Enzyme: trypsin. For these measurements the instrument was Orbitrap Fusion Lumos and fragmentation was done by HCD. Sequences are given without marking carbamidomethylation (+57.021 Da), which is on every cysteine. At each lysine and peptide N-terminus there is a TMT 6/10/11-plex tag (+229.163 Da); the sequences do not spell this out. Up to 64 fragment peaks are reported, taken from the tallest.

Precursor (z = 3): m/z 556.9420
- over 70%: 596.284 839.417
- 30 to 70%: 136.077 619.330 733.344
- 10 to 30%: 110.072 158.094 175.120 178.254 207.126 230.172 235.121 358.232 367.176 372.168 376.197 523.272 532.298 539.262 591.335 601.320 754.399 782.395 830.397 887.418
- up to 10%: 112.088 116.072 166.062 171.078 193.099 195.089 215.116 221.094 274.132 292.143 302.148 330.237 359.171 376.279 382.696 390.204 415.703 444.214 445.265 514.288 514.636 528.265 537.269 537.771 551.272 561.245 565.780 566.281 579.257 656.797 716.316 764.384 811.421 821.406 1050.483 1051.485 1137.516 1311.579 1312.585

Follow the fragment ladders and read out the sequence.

The precursor m/z of 556.9420 at charge 3+ translates to a neutral mass of 1667.804 Da.

y series, C-terminal end first, starting from the mass of water plus a proton (19.018):
y1 175.120: +156.102 = R
y ion 376.197: +201.077 = maybe N + S; order not shown
y ion 539.262: +163.065 = Y
y ion 596.284: +57.022 = G
y ion 733.344: +137.060 = H
y ion 830.397: +97.053 = P
y ion 887.418: +57.021 = G
y ion 1050.483: +163.065 = Y
y ion 1137.516: +87.033 = S
y ion 1311.579: +174.063 = maybe S + S
Spacing between the final y ion and MH+: 357.23 = Q with the terminal +229.16

The b series is read from the N-terminus and starts from a proton (1.007):
b1 358.232: +357.225 = Q with the terminal +229.16
b2 445.265: +87.033 = S
b3 532.298: +87.033 = S
b4 619.330: +87.032 = S
b5 782.395: +163.065 = Y
b6 839.417: +57.022 = G

Together the steps give QSSSYGPHGY<gap 201.077>R, with each open stretch written as its mass.

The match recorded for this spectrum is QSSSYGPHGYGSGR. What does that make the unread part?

GSG accounts for the 201.077 gap (calc. 201.075).
Total: 1667.785 Da calculated, 1667.804 Da from the precursor.

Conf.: 0.99
Peaks accounted for:
110.072	immonium H
112.088	immonium R-NH3
136.077	immonium Y
158.094	y1-NH3
175.120	y1
193.099	int(YG-CO)
195.089	int(HG)
207.126	int(PH-CO)
215.116	y2-NH3
221.094	int(YG)
230.172	tag ion
235.121	int(PH)
292.143	int(GPH)
302.148	y3-NH3
330.237	a1
358.232	b1
359.171	y4-NH3
367.176	y7²⁺
376.197	y4
415.703	y8²⁺
444.214	y9²⁺
445.265	b2
514.288	b3-H2O
528.265	b8-H2O²⁺
532.298	b3
537.269	b8²⁺
537.771	b8²⁺ isotope
539.262	y5
565.780	b9²⁺
566.281	b9²⁺ isotope
579.257	y6-NH3
591.335	a4
596.284	y6
601.320	b4-H2O
619.330	b4
716.316	y7-NH3
733.344	y7
754.399	a5
764.384	b5-H2O
782.395	b5
811.421	a6
821.406	b6-H2O
830.397	y8
839.417	b6
887.418	y9
1050.483	y10
1051.485	y10 isotope
1137.516	y11
1311.579	y13
1312.585	y13 isotope